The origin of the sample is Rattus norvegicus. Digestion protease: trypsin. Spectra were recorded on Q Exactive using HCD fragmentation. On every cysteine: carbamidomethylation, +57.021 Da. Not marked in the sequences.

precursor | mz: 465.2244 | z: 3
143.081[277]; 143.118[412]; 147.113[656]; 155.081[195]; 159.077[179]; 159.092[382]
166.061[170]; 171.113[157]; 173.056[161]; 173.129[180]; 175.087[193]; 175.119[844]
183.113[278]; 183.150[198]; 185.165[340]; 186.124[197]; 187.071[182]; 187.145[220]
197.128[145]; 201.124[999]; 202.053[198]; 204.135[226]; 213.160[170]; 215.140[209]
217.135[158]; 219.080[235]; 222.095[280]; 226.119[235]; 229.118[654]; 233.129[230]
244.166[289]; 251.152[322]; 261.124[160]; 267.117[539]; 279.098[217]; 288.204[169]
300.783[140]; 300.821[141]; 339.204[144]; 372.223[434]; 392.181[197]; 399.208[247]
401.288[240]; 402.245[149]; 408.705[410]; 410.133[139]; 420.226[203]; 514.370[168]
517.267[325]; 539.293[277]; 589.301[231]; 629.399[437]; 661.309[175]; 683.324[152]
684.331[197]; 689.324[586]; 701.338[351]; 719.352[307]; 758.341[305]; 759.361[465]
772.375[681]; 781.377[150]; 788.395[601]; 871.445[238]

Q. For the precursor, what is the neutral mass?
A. Neutral mass: 1392.651 Da; formula: (m/z − 1.00728) × 3.

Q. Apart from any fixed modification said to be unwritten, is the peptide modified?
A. The answer is no.

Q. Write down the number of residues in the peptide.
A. It contains 12 residues.

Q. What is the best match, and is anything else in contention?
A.
#1 MYDLVAGSHCLK (99%)

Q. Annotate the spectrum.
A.
y1 147.113
y3 420.226
y6 701.338
y7 772.375
y8 871.445
b3 410.133
y6-H2O 683.324
a2 267.117

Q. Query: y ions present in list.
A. y1, y3, y6, y7 and y8.

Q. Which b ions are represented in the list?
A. b3.